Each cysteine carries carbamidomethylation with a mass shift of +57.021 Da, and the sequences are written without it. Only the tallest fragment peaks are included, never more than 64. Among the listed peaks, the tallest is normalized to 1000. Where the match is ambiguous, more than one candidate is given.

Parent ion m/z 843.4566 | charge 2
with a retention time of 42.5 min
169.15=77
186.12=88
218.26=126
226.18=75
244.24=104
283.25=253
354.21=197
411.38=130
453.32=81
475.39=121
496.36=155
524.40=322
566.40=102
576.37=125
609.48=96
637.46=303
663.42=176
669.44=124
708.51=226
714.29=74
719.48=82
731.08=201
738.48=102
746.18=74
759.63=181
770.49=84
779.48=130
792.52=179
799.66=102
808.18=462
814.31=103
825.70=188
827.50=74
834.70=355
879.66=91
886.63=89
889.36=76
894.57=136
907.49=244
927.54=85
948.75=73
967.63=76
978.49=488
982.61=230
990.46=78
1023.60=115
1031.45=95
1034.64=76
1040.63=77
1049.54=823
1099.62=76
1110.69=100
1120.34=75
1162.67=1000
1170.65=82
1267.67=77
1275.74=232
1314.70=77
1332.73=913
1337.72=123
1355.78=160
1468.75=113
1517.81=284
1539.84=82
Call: APGKGILAADESTGSIAK (firm, 99%)
Formula: C72H124N20O26 | Error: -0.5 ppm | Intensity explained: 75% | Cleavages seen: 16 of 17 | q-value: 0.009 | Taxon: Pogona vitticeps | Specificity: one end was not made by the enzyme | Order not shown by the fragments: G14-S15
Peak labels:
169.15=77 b2
186.12=88 ?
218.26=126 y2
226.18=75 b3
244.24=104 ?
283.25=253 ?
354.21=197 b4
411.38=130 b5
453.32=81 ?
475.39=121 y5
496.36=155 a6
524.40=322 b6
566.40=102 ?
576.37=125 y6
609.48=96 a7
637.46=303 b7
663.42=176 y7
669.44=124 ?
708.51=226 b8
714.29=74 ?
719.48=82 ?
731.08=201 y15^2
738.48=102 ?
746.18=74 ?
759.63=181 y16^2
770.49=84 b17^2
779.48=130 b9
792.52=179 y8
799.66=102 ?
808.18=462 y17^2
814.31=103 ?
825.70=188 ?
827.50=74 ?
834.70=355 parent-H2O^2
879.66=91 ?
886.63=89 ?
889.36=76 y9-H2O
894.57=136 b10
907.49=244 y9
927.54=85 ?
948.75=73 ?
967.63=76 ?
978.49=488 y10
982.61=230 ?
990.46=78 ?
1023.60=115 b11
1031.45=95 ?
1034.64=76 ?
1040.63=77 ?
1049.54=823 y11
1099.62=76 ?
1110.69=100 b12
1120.34=75 ?
1162.67=1000 y12
1170.65=82 ?
1267.67=77 ?
1275.74=232 y13
1314.70=77 y14-H2O
1332.73=913 y14
1337.72=123 b15-H2O
1355.78=160 b15
1468.75=113 b16
1517.81=284 y16
1539.84=82 b17

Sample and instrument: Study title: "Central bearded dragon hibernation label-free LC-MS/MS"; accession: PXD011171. The biological material was derived from Pogona vitticeps. The study profiles transcriptome and proteome changes across the hibernation season in a reptile, the central bearded dragon. Brain, heart and skeletal muscle were taken from three male animals per time point; proteomics compared late hibernation with 2 months post-arousal using label-free quantification. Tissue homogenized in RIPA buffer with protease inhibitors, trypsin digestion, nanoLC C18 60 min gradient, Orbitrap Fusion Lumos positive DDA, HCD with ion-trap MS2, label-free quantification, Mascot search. The peptides come from proteins digested with trypsin. MS instrument: Orbitrap Fusion Lumos. Low-resolution MS/MS; allow 0.5 m/z on fragment masses.